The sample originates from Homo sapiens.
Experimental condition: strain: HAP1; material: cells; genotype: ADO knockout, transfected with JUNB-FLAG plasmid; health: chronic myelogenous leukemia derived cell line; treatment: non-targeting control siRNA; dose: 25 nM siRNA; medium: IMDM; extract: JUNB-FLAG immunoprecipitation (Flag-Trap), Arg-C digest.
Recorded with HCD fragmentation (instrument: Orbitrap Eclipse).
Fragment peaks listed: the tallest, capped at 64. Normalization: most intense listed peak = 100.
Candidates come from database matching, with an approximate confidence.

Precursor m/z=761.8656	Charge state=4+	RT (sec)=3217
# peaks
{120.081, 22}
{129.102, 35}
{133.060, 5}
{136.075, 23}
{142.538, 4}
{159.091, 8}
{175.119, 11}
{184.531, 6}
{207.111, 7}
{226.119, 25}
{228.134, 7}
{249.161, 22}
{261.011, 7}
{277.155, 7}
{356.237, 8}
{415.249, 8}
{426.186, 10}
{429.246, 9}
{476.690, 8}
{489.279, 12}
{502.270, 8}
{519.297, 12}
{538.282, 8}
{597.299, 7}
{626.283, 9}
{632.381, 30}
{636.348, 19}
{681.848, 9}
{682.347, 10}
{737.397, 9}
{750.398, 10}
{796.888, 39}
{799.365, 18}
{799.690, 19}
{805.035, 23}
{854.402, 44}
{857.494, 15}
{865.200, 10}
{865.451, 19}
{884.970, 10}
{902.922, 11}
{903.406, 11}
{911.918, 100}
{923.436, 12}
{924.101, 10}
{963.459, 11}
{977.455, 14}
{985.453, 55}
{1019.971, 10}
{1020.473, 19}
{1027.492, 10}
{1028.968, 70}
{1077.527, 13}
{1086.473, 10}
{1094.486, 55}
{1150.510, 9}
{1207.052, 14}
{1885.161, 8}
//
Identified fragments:
120.081 → immonium F
136.075 → immonium Y
175.119 → y1
226.119 → int PQ
228.134 → int NI
249.161 → a2
277.155 → b2
429.246 → b7^2+
489.279 → y4
502.270 → b4-NH3
519.297 → b4
538.282 → b9^2+
632.381 → b5
636.348 → y5
681.848 → y11^2+
682.347 → y11^2+ isotope
737.397 → y6
796.888 → y13^2+
805.035 → y20^3+
854.402 → y14^2+
857.494 → b7
865.451 → y7
902.922 → y15-H2O^2+
903.406 → y15-NH3^2+
911.918 → y15^2+
923.436 → y23^3+
963.459 → y8-NH3
985.453 → y16^2+
1019.971 → y17-H2O^2+
1020.473 → y17-H2O^2+ isotope
1028.968 → y17^2+
1077.527 → y9
1094.486 → y18^2+
1207.052 → y20^2+
Proposed peptide: LYKNIPQMSFDDTEREPDQTFSLNR
Reliability: 99%
Mods: none | Matched intensity: 75% | Backbone bonds with an ion: 16 of 24 | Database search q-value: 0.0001 | Measured neutral mass: 3043.433 Da